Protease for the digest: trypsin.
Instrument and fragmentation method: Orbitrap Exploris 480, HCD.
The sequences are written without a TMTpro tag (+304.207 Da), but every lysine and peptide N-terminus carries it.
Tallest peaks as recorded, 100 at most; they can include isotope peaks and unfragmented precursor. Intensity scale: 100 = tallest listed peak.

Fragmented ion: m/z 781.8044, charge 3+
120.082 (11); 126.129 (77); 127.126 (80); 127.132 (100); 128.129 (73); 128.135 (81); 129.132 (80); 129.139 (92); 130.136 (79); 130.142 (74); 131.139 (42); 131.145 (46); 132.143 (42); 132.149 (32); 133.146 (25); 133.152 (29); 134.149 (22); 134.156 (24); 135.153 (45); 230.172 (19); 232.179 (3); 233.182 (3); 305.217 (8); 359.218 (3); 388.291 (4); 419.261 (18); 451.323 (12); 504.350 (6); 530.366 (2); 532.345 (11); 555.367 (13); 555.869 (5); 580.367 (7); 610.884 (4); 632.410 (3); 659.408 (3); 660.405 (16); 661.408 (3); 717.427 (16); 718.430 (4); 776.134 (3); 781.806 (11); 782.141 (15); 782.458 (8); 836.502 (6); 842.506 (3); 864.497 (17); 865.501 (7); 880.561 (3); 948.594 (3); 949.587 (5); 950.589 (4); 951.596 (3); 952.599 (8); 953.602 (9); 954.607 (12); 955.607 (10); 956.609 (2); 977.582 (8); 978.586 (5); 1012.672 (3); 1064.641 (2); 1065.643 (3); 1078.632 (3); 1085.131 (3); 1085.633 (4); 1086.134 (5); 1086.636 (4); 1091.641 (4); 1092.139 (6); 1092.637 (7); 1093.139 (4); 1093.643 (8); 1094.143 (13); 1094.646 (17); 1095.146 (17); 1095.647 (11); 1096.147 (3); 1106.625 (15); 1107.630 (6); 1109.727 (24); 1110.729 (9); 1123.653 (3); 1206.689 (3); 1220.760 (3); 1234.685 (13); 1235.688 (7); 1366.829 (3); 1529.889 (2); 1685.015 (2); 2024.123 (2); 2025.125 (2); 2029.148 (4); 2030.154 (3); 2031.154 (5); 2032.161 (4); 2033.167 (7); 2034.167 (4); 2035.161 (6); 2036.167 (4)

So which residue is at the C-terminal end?
Lysine, symbol K.

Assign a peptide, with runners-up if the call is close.
NLQGFLEQPKEK
Confidence: near certain
Lower-ranked matches: -

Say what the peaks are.
451.323 = y1, 580.367 = y2, 1012.672 = y3, 1109.727 = y4, 555.367 = y4++, 1366.829 = y6, 842.506 = y9++, 419.261 = b1, 532.345 = b2, 660.405 = b3, 717.427 = b4, 864.497 = b5, 977.582 = b6, 1106.625 = b7, 1234.685 = b8, 1220.760 = y5-NH3, 610.884 = y5-NH3++, 504.350 = a2, 632.410 = a3, 836.502 = a5, 949.587 = a6, 1078.632 = a7, 1206.689 = a8, 776.134 = parent-NH3+++, 781.806 = parent+++, 530.366 = int. PK, 659.408 = int. PKE, 120.082 = imm F, 305.217 = tag ion, 126.129 = tag reporter, 127.126 = tag reporter, 127.132 = tag reporter, 128.129 = tag reporter, 128.135 = tag reporter, 129.132 = tag reporter, 129.139 = tag reporter, 130.136 = tag reporter, 130.142 = tag reporter, 131.139 = tag reporter, 131.145 = tag reporter, 132.143 = tag reporter, 132.149 = tag reporter, 133.146 = tag reporter, 133.152 = tag reporter, 134.149 = tag reporter, 134.156 = tag reporter, 135.153 = tag reporter, 555.869 = y4++ 13C, 661.408 = b3 13C, 718.430 = b4 13C, 782.141 = parent+++ 13C, 865.501 = b5 13C, 950.589 = a6 13C, 951.596 = a6 13C2, 978.586 = b6 13C, 1107.630 = b7 13C, 1110.729 = y4 13C, 1235.688 = b8 13C

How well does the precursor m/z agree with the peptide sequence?
Theory gives m/z 781.7999; the error is then +5.7 ppm.

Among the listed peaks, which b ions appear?
b1, b2, b3, b4, b5, b6, b7 and b8.

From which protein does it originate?
E3 ubiquitin-protein ligase UBR4 (Ubr4, A2AN08), residues 5010 to 5021.

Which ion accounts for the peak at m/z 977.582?
At m/z 977.582 the ion is b6, which denotes the first 6 residues (NLQGFL), charge 1+.